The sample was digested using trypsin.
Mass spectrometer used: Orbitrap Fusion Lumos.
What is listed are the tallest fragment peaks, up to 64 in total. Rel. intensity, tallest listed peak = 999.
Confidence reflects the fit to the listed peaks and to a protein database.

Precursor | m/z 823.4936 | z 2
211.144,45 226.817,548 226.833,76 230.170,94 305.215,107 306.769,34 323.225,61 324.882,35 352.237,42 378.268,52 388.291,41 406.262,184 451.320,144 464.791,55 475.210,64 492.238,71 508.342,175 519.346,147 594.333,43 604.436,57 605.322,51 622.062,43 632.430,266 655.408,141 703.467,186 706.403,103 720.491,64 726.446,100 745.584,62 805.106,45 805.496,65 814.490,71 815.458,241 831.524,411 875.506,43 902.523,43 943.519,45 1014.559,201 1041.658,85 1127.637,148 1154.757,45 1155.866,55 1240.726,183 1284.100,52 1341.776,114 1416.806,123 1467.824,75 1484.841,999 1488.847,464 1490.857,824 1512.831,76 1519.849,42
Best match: [TMTpro]-TLLAQPLLWMR
Estimated probability: 0.99
Other possibilities: none found
Molecular formula: C71[13C]7H129N17[15N]2O17S | Theoretical neutral mass: 1644.9710 Da | Measured neutral mass: 1644.973 Da
Fragment assignments:
| m/z | ion |
|---|---|
| 831.52 | b5 |
| 632.43 | b3 |
| 815.46 | y6 |
| 1014.56 | y8 |
| 703.47 | b4 |
| 406.26 | b1 |
| 1240.73 | y10 |
| 1127.64 | y9 |
| 519.35 | b2 |
| 305.22 | whole tag |
| 1041.66 | b7 |
| 492.24 | y3 |
| 814.49 | precursor-18^2+ |
| 475.21 | y3-17 |
| 604.44 | a3 |
| 378.27 | a1 |
| 605.32 | y4 |
| 943.52 | y7 |